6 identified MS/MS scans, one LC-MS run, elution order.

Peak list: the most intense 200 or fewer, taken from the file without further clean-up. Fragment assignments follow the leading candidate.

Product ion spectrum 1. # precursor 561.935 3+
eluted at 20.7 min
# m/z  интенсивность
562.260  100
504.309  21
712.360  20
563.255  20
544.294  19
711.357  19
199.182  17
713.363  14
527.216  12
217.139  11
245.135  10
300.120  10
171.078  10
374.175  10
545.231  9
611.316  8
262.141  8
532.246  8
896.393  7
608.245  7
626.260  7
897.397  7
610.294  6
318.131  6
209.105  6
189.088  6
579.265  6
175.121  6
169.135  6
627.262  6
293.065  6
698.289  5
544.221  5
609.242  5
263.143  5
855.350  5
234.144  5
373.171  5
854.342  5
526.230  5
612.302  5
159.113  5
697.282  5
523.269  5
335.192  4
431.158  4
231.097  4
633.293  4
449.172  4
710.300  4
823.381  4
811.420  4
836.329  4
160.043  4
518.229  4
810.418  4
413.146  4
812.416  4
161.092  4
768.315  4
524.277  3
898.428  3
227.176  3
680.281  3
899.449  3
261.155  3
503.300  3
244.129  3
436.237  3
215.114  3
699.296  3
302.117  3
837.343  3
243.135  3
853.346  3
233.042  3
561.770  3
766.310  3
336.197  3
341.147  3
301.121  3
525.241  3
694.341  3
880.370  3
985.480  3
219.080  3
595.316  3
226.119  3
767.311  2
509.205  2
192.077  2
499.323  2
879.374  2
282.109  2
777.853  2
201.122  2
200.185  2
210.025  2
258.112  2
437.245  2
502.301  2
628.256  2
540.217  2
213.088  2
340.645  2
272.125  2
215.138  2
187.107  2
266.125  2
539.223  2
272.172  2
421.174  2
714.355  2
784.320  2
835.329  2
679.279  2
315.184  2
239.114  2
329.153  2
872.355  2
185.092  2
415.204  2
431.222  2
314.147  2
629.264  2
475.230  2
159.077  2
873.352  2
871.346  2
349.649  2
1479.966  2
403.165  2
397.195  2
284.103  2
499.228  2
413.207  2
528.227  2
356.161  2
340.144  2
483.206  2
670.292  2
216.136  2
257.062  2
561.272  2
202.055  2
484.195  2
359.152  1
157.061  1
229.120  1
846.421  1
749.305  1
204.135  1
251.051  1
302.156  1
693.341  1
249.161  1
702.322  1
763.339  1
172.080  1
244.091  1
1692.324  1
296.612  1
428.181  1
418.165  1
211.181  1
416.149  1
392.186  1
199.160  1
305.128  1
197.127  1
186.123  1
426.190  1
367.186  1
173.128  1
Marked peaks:
234.14: y2
335.19: y3
436.24: y4
523.27: y5
262.14: y5^2
610.29: y6
711.36: y7
810.42: y8
209.11: b2
266.13: b3
539.22: b6
626.26: b7
697.28: b8
784.32: b9
871.35: b10
216.14: y2-H2O
693.34: y7-H2O
397.20: y8-NH3^2
608.25: b7-H2O
679.28: b8-H2O
340.14: b8-H2O^2
766.31: b9-H2O
853.35: b10-H2O
340.65: b8-H2O^2 M+1
341.15: b8-H2O^2 M+2
524.28: y5 M+1
627.26: b7 M+1
680.28: b8-H2O M+1
694.34: y7-H2O M+1
698.29: b8 M+1
699.30: b8 M+2
712.36: y7 M+1
713.36: y7 M+2
767.31: b9-H2O M+1
768.32: b9-H2O M+2
811.42: y8 M+1
854.34: b10-H2O M+1
855.35: b10-H2O M+2
872.36: b10 M+1
873.35: b10 M+2
Best match: AHGTDGSASSVTSSTTSK with an M+3 precursor
Confidence: 99%
Monoisotopic mass: 1679.7598 Da; Protein's organism: Bombyx mori; Stretches of unproven order: A1-H2, T4-G6, S17-K18

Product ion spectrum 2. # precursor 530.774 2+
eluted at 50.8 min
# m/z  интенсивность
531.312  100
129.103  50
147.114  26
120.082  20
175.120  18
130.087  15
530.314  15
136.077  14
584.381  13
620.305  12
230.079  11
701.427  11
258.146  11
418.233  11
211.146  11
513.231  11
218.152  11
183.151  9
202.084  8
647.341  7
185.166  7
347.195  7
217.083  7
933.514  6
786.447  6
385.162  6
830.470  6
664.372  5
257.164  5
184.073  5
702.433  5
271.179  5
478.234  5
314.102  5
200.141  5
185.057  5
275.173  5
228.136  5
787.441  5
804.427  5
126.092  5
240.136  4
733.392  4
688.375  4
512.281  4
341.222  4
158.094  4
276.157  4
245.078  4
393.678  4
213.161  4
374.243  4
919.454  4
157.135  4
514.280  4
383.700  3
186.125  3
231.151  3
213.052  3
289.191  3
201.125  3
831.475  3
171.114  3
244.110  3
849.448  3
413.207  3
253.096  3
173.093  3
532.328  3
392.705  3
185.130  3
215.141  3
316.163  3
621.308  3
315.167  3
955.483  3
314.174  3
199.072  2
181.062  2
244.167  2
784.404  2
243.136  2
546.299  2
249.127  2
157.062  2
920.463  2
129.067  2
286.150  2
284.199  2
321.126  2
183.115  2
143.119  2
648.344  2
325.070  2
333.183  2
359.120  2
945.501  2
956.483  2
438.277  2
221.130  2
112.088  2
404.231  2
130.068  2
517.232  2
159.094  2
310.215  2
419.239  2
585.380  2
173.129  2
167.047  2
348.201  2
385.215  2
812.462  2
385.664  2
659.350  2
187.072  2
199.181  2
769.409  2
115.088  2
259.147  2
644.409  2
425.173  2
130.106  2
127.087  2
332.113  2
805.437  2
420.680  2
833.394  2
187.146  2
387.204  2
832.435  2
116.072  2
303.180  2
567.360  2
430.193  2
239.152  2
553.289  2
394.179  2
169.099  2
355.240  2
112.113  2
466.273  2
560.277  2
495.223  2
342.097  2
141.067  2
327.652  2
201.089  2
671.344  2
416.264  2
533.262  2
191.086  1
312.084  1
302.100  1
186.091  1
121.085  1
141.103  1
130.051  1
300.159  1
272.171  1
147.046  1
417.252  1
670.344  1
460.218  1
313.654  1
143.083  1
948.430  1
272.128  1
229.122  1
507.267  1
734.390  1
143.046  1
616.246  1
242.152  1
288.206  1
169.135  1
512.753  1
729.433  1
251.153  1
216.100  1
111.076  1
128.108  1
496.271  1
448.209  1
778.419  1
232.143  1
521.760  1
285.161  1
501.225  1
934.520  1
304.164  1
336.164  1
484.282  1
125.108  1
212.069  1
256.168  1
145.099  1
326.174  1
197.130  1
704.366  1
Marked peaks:
147.11: y1
276.16: y2
347.20: y3
418.23: y4
644.41: y6
701.43: y7
830.47: y8
945.50: y9
230.08: b2
359.12: b3
129.10: y1-H2O
130.09: y1-NH3
258.15: y2-H2O
812.46: y8-H2O
212.07: b2-H2O
213.05: b2-NH3
342.10: b3-NH3
202.08: a2
521.76: parent-NH3^2
256.17: int(LAA)
272.13: int(AAE)
284.20: int(GLL)
300.16: int(EGL)
302.10: int(DEG)
355.24: int(GLLA)
259.15: y2-H2O M+1
348.20: y3 M+1
419.24: y4 M+1
702.43: y7 M+1
831.48: y8 M+1
Best match: NDEGLLAAEK with an M+1 precursor
Confidence: 99%
Monoisotopic mass: 1058.5244 Da; Stretches of unproven order: none

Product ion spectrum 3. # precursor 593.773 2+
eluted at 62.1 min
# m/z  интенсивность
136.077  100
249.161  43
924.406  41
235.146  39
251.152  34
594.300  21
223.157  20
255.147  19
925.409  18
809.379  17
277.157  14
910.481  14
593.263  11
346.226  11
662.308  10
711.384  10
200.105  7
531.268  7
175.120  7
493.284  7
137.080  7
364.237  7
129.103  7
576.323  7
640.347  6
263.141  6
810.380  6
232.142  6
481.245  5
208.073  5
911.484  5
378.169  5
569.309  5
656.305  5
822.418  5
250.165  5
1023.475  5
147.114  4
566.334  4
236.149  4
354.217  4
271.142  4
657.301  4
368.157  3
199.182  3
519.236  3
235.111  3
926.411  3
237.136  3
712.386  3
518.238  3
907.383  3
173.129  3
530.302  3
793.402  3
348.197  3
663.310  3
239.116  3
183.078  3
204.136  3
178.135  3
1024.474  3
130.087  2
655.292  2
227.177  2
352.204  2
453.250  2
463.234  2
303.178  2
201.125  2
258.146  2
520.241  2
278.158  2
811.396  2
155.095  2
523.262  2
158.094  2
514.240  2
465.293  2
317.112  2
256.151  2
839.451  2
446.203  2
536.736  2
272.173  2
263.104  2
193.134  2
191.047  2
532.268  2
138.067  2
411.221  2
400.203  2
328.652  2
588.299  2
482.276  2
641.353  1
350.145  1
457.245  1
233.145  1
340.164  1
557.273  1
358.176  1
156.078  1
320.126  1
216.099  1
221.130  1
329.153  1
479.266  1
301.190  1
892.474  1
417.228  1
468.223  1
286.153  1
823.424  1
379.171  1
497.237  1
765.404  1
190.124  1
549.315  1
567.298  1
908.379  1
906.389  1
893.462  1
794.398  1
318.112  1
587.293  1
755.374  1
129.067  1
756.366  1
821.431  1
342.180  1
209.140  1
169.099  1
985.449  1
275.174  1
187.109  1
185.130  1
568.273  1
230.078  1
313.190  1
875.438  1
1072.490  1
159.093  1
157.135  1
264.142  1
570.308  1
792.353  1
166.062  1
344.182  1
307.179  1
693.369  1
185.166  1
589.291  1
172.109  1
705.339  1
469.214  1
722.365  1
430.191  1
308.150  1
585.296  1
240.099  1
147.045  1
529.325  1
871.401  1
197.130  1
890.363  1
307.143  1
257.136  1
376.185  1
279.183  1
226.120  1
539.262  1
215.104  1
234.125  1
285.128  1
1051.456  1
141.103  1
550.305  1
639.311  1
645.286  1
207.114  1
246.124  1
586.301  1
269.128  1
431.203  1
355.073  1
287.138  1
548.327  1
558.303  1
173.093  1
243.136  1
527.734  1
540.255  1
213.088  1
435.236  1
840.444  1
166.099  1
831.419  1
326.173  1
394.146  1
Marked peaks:
175.12: y1
303.18: y2
417.23: y3
531.27: y4
662.31: y5
809.38: y6
924.41: y7
1023.48: y8
263.14: b2
378.17: b3
158.09: y1-NH3
286.15: y2-NH3
514.24: y4-NH3
645.29: y5-NH3
792.35: y6-NH3
906.39: y7-H2O
907.38: y7-NH3
235.15: a2
187.11: int(VD-CO)
215.10: int(VD)
235.11: int(DF-CO)
263.10: int(DF)
394.15: int(DFM)
136.08: Y immonium
137.08: Y immonium M+1
236.15: a2 M+1
264.14: b2 M+1
379.17: b3 M+1
532.27: y4 M+1
663.31: y5 M+1
810.38: y6 M+1
908.38: y7-NH3 M+1
925.41: y7 M+1
926.41: y7 M+2
1024.47: y8 M+1
Best match: YVDFMNNQR
Confidence: 99%
Monoisotopic mass: 1185.5237 Da; Stretches of unproven order: none

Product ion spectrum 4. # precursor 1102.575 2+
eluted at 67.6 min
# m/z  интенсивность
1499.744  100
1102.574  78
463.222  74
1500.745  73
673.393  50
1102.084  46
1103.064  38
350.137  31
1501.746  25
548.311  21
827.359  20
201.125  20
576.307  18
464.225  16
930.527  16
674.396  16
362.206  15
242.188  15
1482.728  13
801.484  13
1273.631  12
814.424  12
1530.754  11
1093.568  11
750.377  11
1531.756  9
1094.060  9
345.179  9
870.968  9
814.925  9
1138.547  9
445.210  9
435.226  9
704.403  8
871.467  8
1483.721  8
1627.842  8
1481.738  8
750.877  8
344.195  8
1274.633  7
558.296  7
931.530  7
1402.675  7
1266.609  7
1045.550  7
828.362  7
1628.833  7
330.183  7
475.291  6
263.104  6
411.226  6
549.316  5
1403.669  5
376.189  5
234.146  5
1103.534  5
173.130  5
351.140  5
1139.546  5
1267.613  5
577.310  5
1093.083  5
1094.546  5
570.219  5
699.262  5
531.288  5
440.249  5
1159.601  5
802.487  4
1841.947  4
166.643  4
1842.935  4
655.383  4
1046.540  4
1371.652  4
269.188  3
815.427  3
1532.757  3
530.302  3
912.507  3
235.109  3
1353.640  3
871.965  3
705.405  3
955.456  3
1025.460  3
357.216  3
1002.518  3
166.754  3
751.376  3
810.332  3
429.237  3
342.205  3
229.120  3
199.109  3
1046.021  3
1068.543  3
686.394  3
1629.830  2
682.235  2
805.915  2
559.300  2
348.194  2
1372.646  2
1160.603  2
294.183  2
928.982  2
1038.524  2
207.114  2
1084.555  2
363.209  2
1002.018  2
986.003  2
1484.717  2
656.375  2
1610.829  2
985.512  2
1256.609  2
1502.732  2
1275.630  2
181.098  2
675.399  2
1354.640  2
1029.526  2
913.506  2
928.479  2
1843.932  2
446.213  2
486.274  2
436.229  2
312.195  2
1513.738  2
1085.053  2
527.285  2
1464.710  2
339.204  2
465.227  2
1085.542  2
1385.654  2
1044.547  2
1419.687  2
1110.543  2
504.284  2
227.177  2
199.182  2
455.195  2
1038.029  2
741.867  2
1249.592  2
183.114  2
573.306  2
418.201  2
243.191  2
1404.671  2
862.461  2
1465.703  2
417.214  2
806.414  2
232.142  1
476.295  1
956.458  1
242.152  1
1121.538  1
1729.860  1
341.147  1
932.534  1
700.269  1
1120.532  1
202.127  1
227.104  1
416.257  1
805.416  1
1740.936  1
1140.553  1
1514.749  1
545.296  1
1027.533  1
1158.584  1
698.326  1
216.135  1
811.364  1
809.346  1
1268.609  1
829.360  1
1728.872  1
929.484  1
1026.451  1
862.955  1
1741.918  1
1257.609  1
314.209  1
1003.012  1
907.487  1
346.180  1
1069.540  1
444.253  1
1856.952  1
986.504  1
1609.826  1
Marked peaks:
234.15: y2
362.21: y3
475.29: y4
673.39: y6
801.48: y7
930.53: y8
1045.55: y9
1159.60: y10
1499.74: y13
750.38: y13^2
1627.84: y14
814.42: y14^2
1740.94: y15
870.97: y15^2
928.48: y16^2
1002.02: y17^2
201.13: b2
348.19: b3
463.22: b4
576.31: b5
704.40: b6
1044.55: b9
1158.58: b10
1530.75: b13
1841.95: b16
985.51: b17^2
216.14: y2-H2O
344.20: y3-H2O
345.18: y3-NH3
655.38: y6-H2O
1256.61: y11-NH3
1385.65: y12-NH3
1481.74: y13-H2O
1482.73: y13-NH3
741.87: y13-NH3^2
805.92: y14-NH3^2
862.46: y15-NH3^2
183.11: b2-H2O
330.18: b3-H2O
445.21: b4-H2O
558.30: b5-H2O
686.39: b6-H2O
1513.74: b13-NH3
173.13: a2
435.23: a4
548.31: a5
1093.57: parent-NH3^2
181.10: int(PT-H2O)
199.11: int(PT)
207.11: int(SF-CO)
227.10: int(PE)
229.12: int(DL)
235.11: int(SF)
242.15: int(IQ)
242.19: int(LK)
263.10: int(FD)
294.18: int(PTI-H2O)
312.20: int(PTI)
341.15: int(PEN)
350.14: int(SFD)
357.22: int(DLK)
376.19: int(FDL)
455.20: int(PENN)
504.28: int(FDLK)
527.29: int(PTIQS)
570.22: int(PENND)
699.26: int(PENNDE)
202.13: b2 M+1
243.19: int(LK) M+1
346.18: y3-NH3 M+1
351.14: int(SFD) M+1
363.21: y3 M+1
436.23: a4 M+1
446.21: b4-H2O M+1
464.23: b4 M+1
465.23: b4 M+2
476.30: y4 M+1
549.32: a5 M+1
559.30: b5-H2O M+1
577.31: b5 M+1
674.40: y6 M+1
675.40: y6 M+2
700.27: int(PENNDE) M+1
705.41: b6 M+1
750.88: y13^2 M+1
751.38: y13^2 M+2
802.49: y7 M+1
806.41: y14-NH3^2 M+1
814.93: y14^2 M+1
815.43: y14^2 M+2
871.47: y15^2 M+1
871.97: y15^2 M+2
928.98: y16^2 M+1
929.48: y16^2 M+2
931.53: y8 M+1
932.53: y8 M+2
1002.52: y17^2 M+1
1003.01: y17^2 M+2
1094.06: parent-NH3^2 M+1
1160.60: y10 M+1
1257.61: y11-NH3 M+1
1483.72: y13-NH3 M+1
1484.72: y13-NH3 M+2
1500.75: y13 M+1
1501.75: y13 M+2
1514.75: b13-NH3 M+1
1531.76: b13 M+1
1532.76: b13 M+2
1628.83: y14 M+1
1629.83: y14 M+2
1842.94: b16 M+1
1843.93: b16 M+2
Best match: ISFDLKPENNDEKPTIQSK with an M+1 precursor
Confidence: 99%
Monoisotopic mass: 2202.1168 Da; Stretches of unproven order: I1-S2, P7-N9, P14-T15, S18-K19

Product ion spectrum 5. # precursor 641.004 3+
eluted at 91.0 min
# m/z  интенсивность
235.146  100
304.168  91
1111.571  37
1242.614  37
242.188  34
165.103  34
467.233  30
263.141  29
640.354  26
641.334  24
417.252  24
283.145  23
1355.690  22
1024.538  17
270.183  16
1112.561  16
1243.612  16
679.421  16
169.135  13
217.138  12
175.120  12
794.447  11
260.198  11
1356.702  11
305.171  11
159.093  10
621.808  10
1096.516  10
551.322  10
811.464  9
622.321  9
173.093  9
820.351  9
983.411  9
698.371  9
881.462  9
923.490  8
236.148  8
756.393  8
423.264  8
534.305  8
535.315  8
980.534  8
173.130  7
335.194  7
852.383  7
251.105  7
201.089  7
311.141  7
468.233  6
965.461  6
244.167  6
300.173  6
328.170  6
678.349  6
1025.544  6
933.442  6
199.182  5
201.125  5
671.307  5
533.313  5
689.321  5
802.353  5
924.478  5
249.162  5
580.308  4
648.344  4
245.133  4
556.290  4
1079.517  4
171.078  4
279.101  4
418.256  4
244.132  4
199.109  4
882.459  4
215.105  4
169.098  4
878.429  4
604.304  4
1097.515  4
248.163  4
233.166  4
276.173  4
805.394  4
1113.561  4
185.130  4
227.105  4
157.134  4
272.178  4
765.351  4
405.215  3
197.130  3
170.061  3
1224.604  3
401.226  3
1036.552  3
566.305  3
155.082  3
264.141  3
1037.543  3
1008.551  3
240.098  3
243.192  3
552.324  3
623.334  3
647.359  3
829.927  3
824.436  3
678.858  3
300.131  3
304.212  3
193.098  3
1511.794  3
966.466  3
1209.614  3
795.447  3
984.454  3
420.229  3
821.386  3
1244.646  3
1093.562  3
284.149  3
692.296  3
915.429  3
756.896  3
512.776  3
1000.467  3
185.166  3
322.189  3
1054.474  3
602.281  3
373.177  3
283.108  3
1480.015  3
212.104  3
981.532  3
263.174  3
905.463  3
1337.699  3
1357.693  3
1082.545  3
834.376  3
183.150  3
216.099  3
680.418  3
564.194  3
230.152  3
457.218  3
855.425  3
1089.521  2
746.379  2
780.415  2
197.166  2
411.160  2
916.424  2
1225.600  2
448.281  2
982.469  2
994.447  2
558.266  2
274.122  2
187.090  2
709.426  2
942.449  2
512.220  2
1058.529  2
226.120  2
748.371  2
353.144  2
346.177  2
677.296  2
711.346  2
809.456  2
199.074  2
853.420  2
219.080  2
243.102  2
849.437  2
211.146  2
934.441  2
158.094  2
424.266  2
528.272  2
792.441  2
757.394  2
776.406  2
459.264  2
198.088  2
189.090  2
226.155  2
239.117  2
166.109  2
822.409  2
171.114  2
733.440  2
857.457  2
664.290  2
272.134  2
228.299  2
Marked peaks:
260.20: y2
423.26: y3
551.32: y4
679.42: y5
794.45: y6
923.49: y7
1024.54: y8
512.78: y8^2
1111.57: y9
556.29: y9^2
1242.61: y10
621.81: y10^2
1355.69: y11
678.35: y11^2
1511.79: y12
756.39: y12^2
829.93: y13^2
263.14: b2
566.31: b4
242.19: y2-H2O
533.31: y4-H2O
1093.56: y9-H2O
1224.60: y10-H2O
1337.70: y11-H2O
245.13: b2-H2O
822.41: b13-H2O^2
235.15: a2
373.18: int(EDK)
401.23: int(K(fo)IM)
405.22: int(QYL)
417.25: int(FK(fo)I)
420.23: int(KQY)
467.23: int(YFK(fo))
236.15: a2 M+1
243.19: y2-H2O M+1
418.26: int(FK(fo)I) M+1
424.27: y3 M+1
468.23: int(YFK(fo)) M+1
552.32: y4 M+1
680.42: y5 M+1
756.90: y12^2 M+1
757.39: y12^2 M+2
795.45: y6 M+1
1025.54: y8 M+1
1225.60: y10-H2O M+1
1243.61: y10 M+1
1356.70: y11 M+1
Best match: VYFK(fo)IMSTEDKQYLK
Confidence: 90%
Monoisotopic mass: 1919.9703 Da; Stretches of unproven order: V1-Y2, L14-K15

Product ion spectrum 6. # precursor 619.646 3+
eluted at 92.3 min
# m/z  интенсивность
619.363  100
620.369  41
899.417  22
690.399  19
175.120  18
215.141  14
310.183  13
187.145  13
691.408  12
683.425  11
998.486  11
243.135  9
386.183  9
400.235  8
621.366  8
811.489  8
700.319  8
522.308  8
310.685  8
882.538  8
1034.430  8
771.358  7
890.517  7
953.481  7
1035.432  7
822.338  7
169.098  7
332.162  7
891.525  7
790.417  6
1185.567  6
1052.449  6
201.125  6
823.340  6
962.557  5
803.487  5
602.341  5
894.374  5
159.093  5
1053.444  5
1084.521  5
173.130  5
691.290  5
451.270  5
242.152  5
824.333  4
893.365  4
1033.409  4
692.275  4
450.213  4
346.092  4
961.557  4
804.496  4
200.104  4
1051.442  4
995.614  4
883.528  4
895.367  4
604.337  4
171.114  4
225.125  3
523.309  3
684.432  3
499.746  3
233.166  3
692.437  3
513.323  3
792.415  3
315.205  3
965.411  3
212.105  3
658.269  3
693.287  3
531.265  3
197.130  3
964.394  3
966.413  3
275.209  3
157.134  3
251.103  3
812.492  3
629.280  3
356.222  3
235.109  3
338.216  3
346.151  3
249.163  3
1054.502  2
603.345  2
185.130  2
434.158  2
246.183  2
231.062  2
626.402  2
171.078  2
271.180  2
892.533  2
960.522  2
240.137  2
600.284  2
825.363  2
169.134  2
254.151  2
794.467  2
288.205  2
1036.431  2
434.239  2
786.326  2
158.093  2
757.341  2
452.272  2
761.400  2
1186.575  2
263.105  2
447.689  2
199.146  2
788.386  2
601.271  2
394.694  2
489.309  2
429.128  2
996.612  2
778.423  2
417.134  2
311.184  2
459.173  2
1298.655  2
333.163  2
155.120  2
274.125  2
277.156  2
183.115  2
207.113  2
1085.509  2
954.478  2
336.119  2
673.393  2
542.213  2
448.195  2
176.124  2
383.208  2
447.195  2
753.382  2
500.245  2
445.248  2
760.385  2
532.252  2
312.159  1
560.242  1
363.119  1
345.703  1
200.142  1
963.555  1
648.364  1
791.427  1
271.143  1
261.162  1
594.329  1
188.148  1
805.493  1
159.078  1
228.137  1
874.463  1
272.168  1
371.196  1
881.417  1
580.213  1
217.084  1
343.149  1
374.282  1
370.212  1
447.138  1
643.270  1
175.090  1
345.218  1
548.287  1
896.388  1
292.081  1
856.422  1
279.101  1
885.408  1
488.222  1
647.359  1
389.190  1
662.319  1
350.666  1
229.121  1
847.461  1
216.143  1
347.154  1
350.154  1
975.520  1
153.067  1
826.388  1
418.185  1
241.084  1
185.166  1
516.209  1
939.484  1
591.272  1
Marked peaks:
175.12: y1
288.21: y2
451.27: y3
522.31: y4
310.18: y5^2
690.40: y6
345.70: y6^2
803.49: y7
890.52: y8
961.56: y9
418.19: b3
531.27: b4
691.29: b5
346.15: b5^2
822.34: b6
893.37: b7
447.20: b7^2
1051.44: b9
158.09: y1-NH3
271.18: y2-NH3
434.24: y3-NH3
602.34: y5-NH3
240.14: b2-H2O
1034.43: b9-NH3
274.13: int(MAA)
332.16: int(PAY)
363.12: int(C(cam)MA)
434.16: int(C(cam)LC(cam))
445.25: int(PAYL)
176.12: y1 M+1
310.69: y5^2 M+1
311.18: y5^2 M+2
333.16: int(PAY) M+1
452.27: y3 M+1
523.31: y4 M+1
603.35: y5-NH3 M+1
691.41: y6 M+1
804.50: y7 M+1
805.49: y7 M+2
823.34: b6 M+1
891.53: y8 M+1
892.53: y8 M+2
894.37: b7 M+1
962.56: y9 M+1
963.56: y9 M+2
1035.43: b9-NH3 M+1
1036.43: b9-NH3 M+2
1052.45: b9 M+1
1053.44: b9 M+2
Best match: KEC(cam)LC(cam)MAASLAPAYLR with an M+3 precursor
Confidence: 99%
Monoisotopic mass: 1852.8998 Da; Protein's organism: Bombyx mori; Stretches of unproven order: K1-C3

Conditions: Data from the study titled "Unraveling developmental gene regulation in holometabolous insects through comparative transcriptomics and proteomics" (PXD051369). Sample: Bombyx mori. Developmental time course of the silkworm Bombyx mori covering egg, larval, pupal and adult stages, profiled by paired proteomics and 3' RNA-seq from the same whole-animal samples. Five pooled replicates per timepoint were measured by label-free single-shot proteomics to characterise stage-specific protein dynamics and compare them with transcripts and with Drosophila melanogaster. Conditions of this sample: material: whole animal; time: egg, freshly laid (white); stage: egg. Enzyme: trypsin. Instrument: Orbitrap Exploris 480 (fragmentation by HCD).